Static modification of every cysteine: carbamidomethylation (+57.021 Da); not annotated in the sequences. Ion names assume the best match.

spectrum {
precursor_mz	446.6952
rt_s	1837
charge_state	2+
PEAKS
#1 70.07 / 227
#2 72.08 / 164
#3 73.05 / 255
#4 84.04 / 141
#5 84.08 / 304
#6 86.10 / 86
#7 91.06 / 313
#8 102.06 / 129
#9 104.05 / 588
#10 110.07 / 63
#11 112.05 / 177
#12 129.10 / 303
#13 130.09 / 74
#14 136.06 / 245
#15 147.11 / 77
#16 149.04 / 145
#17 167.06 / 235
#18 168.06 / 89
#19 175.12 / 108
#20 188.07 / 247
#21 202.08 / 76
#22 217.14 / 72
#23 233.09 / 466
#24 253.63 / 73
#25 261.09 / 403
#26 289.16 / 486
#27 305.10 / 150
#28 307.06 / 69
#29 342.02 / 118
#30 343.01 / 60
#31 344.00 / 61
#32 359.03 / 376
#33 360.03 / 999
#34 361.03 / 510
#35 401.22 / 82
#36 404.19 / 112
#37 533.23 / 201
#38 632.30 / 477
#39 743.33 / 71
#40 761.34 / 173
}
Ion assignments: 104.05 M immonium; 289.16 y2; 632.30 y5; 233.09 a2; 261.09 b2; 533.23 y4; 761.34 y6; 72.08 V immonium; 84.04 E-18 immonium; 102.06 E immonium; 404.19 y3; 175.12 y1; 743.33 y6-18
Rank 1: MEVEDNR 0.99
Mods: none
Chemical formula: C34H57N11O15S
Precursor error: +0.2 ppm
Matched intensity: 39%
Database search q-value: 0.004
Order not fixed by the main ion series: none

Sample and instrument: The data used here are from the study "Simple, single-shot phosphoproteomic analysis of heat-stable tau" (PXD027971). The study covers Macaca mulatta and Rattus norvegicus. Digestion of the proteins employed trypsin. The spectra were recorded on Q Exactive.